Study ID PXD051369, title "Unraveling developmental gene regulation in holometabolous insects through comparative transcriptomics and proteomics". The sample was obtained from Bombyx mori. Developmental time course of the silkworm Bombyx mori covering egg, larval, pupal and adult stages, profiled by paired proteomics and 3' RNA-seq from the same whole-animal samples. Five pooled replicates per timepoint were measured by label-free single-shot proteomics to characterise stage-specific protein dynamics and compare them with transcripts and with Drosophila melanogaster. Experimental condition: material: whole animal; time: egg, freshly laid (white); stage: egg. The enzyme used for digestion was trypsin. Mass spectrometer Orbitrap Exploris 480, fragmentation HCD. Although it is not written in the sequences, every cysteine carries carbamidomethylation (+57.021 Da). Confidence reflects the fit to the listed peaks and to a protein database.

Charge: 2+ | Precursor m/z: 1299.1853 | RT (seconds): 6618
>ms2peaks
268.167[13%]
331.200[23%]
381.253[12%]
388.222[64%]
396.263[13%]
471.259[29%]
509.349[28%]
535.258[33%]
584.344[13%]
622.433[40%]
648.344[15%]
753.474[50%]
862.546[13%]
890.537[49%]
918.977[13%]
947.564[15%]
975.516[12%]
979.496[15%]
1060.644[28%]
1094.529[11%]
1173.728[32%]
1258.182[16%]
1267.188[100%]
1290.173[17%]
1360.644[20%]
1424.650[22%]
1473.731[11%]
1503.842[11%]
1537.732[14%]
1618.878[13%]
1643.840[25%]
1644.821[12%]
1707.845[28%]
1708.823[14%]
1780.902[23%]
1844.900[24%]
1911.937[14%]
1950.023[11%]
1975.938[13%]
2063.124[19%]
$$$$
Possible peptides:
#1 KPVALLMHGLLGSADDW[Dioxidation]LLM[Oxidation]GPSK 90%
Molecular formula: C116H189N29O34S2
Calculated monoisotopic mass: 2596.3393 Da
Error: +6.4 ppm
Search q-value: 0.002
Observed mass: 2596.356 Da
Order not fixed by the main ion series: K1-A4, G12-D15, P22-K24
What each peak is: int. PVA 268.167; y(3) 331.200; int. PVAL 381.253; y(4) 388.222; b(4) 396.263; y(5)-CH4SO 471.259; b(5) 509.349; y(5) 535.258; y(6)-CH4SO 584.344; b(6) 622.433; y(6) 648.344; b(7) 753.474; a(8) 862.546; b(8) 890.537; b(17)^2 918.977; b(9) 947.564; b(18)^2 975.516; y(8) 979.496; b(10) 1060.644; y(9) 1094.529; b(11) 1173.728; parent-CH4SO^2 1267.188; parent-H2O^2 1290.173; y(13)-CH4SO 1360.644; y(13) 1424.650; y(14)-CH4SO 1473.731; b(15) 1503.842; y(14) 1537.732; b(16) 1618.878; y(16)-CH4SO 1643.840; y(16) 1707.845; y(17)-CH4SO 1780.902; y(17) 1844.900; y(18)-CH4SO 1911.937; b(18) 1950.023; y(18) 1975.938; b(19) 2063.124